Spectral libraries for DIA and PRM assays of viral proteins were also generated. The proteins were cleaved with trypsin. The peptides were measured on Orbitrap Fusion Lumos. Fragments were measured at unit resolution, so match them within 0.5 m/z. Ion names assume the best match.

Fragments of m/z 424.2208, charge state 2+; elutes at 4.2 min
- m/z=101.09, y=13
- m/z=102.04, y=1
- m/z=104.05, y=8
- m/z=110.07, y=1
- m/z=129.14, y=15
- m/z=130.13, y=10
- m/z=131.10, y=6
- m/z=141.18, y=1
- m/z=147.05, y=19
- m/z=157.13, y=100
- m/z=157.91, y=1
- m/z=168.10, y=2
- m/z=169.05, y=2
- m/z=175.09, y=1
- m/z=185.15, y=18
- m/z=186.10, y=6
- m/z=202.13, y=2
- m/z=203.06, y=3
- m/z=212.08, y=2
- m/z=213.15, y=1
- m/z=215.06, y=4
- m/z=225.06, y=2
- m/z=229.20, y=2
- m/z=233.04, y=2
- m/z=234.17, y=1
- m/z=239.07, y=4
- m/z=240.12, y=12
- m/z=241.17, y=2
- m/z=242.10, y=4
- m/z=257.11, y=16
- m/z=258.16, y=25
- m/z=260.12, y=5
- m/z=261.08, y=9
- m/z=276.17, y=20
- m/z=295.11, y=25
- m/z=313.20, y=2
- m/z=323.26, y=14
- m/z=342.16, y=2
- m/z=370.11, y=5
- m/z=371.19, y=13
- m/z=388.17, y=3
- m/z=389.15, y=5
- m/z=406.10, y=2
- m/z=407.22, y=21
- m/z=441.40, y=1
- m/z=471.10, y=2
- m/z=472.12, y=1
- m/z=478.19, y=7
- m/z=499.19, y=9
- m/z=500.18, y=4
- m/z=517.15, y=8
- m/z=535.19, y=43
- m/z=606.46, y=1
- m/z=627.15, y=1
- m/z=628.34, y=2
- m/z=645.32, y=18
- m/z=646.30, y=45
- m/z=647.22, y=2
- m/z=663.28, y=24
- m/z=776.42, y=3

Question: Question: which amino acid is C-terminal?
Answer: Lysine, symbol K.

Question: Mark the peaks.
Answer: [(147.05, "y1"), (276.17, "y2"), (407.22, "y3"), (478.19, "y4"), (535.19, "y5"), (663.28, "y6"), (776.42, "y7"), (185.15, "b2"), (313.20, "b3"), (370.11, "b4"), (129.14, "y1-H2O"), (258.16, "y2-H2O"), (389.15, "y3-H2O"), (517.15, "y5-H2O"), (645.32, "y6-H2O"), (646.30, "y6-NH3"), (323.26, "y6-H2O^2+"), (295.11, "b3-H2O"), (157.13, "a2"), (342.16, "a4"), (104.05, "imm. M"), (647.22, "y6-NH3 isotope")]

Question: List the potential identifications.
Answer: ALQGAMEK, probability 0.99

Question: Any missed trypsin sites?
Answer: Missed cleavages: none.